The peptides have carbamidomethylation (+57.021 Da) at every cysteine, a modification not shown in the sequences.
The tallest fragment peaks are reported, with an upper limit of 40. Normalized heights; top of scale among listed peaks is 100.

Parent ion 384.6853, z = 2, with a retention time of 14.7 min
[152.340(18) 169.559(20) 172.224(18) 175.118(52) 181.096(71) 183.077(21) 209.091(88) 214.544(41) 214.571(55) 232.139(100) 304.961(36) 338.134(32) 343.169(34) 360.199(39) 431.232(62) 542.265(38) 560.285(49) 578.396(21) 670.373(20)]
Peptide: (pyro)-QPEAQGR, probability 99%
PTMs: cyclisation to pyroglutamate on the N-terminus
Molecular formula: C31H49N11O12
Calculated mass: 767.3562 Da
Mass error: -0.2 ppm
Explained intensity: 63%
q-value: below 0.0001
Neutral mass: 767.356 Da
Marked peaks:
m/z 175.118: y1
m/z 232.139: y2
m/z 360.199: y3
m/z 431.232: y4
m/z 209.091: b2
m/z 338.134: b3
m/z 343.169: y3-NH3
m/z 542.265: y5-H2O
m/z 181.096: a2

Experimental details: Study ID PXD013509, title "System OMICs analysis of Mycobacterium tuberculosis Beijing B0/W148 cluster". Sample species: Mycobacterium tuberculosis. Sample details: material: cells; medium: Middlebrook 7H9 with OADC; extract: whole-cell lysate, in-gel trypsin digest. Protease used: trypsin. Data acquired on Q Exactive.